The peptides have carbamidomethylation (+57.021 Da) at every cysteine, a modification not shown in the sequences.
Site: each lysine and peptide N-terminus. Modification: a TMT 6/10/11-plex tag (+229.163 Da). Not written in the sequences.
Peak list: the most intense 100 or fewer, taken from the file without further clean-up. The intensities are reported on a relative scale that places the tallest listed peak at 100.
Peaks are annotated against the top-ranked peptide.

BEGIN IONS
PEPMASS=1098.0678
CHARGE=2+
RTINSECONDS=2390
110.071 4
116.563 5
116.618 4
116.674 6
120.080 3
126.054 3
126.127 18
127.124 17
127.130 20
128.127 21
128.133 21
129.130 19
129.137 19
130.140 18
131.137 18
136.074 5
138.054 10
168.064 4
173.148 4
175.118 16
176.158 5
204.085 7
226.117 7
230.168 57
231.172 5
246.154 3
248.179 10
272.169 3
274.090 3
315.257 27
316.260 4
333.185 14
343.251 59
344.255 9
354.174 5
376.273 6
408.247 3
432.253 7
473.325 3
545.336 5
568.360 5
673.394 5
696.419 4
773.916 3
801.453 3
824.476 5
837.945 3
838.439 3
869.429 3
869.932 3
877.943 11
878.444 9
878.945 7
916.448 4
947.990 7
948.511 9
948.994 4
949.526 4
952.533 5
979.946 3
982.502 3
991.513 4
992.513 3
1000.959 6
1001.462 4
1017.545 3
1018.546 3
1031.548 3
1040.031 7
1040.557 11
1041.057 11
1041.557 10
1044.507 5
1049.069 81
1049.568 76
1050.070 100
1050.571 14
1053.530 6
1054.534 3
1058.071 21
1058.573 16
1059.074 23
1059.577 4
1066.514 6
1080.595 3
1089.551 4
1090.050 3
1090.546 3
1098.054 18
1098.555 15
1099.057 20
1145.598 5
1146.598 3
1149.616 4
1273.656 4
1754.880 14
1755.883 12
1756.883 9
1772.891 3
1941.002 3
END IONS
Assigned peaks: y1+ +R (175.118); y2+ +A (246.154); y3+ +S (333.185); y4+ +V (432.253); y5+ +L (545.336); y6+ +Q (673.394); y7+ +Q (801.453); y8+ +F (948.511); b1+ +L (343.251); b3+ +PQ (568.360); b4+ +Q (696.419); b5+ +Q (824.476); b6+ +Q (952.533); b7+ +Q (1080.595); y9-H3PO4+ (1017.545); y10-H3PO4+ (1145.598); y11-H3PO4+ (1273.656); y15-H3PO4+ (1754.880); y15-H3PO4++ (877.943); b8-H3PO4+ (1149.616); a1+ (315.257); p-H3PO4++ (1049.069); p++ (1098.054); int. PQ (226.117); int. PQQ (354.174); Imm-F (120.080); intact tag (230.168); reporter ion (126.127); reporter ion (127.124); reporter ion (127.130); reporter ion (128.127); reporter ion (128.133); reporter ion (129.130); reporter ion (129.137); reporter ion (130.140); reporter ion (131.137); intact tag isotope (231.172); a1+ isotope (316.260); b1+ isotope (344.255); y15-H3PO4++ isotope (878.444); y15-H3PO4++ 2nd isotope (878.945); y9-H3PO4+ isotope (1018.546); p-H3PO4++ isotope (1049.568); p-H3PO4++ 2nd isotope (1050.070); p-H3PO4++ 3rd isotope (1050.571); p++ isotope (1098.555); p++ 2nd isotope (1099.057); y10-H3PO4+ isotope (1146.598); y15-H3PO4+ isotope (1755.883); y15-H3PO4+ 2nd isotope (1756.883)
Sequences that fit:
1. LPQQQQQS(+79.97)FQQLVSAR - very high, 99%
Mods: phosphorylation on S8; Chemical formula: C89[13C]4H153N27[15N]O31P; Mass error: +5.1 ppm; Cleavages seen: 14 of 15; From protein: Prospero homeobox protein 1a isoform X1 (prox1a, A0AC58HM34); Protein positions: 213-228; Observed mass: 2194.121 Da; Residues the ladder does not order: P2-Q3

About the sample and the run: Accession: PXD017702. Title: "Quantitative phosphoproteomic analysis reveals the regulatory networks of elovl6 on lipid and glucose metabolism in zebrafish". organism=Danio rerio. Conditions of this sample: material: liver; extract: IMAC phosphopeptide enrichment; tmt mix: wild type and elovl6 knockout livers. Digested with trypsin. Note that the data were acquired on Q Exactive Plus with HCD fragmentation.